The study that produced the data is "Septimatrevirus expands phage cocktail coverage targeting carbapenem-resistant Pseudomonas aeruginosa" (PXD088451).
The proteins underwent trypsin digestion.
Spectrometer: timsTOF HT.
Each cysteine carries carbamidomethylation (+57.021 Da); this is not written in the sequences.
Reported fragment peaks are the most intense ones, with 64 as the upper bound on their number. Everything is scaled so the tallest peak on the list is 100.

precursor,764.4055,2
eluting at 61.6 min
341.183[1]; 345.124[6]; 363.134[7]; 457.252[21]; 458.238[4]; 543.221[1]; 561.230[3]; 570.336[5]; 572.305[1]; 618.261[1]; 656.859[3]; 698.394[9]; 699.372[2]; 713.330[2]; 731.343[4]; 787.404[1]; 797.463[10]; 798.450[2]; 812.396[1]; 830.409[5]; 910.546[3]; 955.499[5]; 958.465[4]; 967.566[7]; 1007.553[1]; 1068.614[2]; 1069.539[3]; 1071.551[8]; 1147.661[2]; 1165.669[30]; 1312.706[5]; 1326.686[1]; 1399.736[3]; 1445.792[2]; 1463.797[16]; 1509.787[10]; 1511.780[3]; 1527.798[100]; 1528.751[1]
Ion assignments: 457.252 (y4) | 570.336 (y5 +I) | 698.394 (y6 +Q) | 797.463 (y7 +V) | 910.546 (y8 +L) | 967.566 (y9 +G) | 1068.614 (y10 +T) | 1165.669 (y11 +P) | 1312.706 (y12 +M(ox)) | 656.859 (y12 2+) | 1399.736 (y13 +S) | 363.134 (b4) | 561.230 (b6 +PT) | 618.261 (b7 +G) | 731.343 (b8 +L) | 830.409 (b9 +V) | 958.465 (b10 +Q) | 1071.551 (b11 +I) | 1147.661 (y11-H2O) | 345.124 (b4-H2O) | 543.221 (b6-H2O) | 713.330 (b8-H2O) | 812.396 (b9-H2O) | 1007.553 (b11-CH4SO) | 1527.798 (prec)
Proposed peptides:
- AGSM(ox)PTGLVQIPNAR (prob. 0.99)
Modified residues: oxidation on M4
Formula: C64H110N20O21S
Bond coverage: 10 of 14
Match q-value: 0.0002
Protein match: Virion protein (A0A6M4B7P5)
Observed mass: 1526.796 Da
Residues whose order the peaks leave open: A1-G2, P12-R15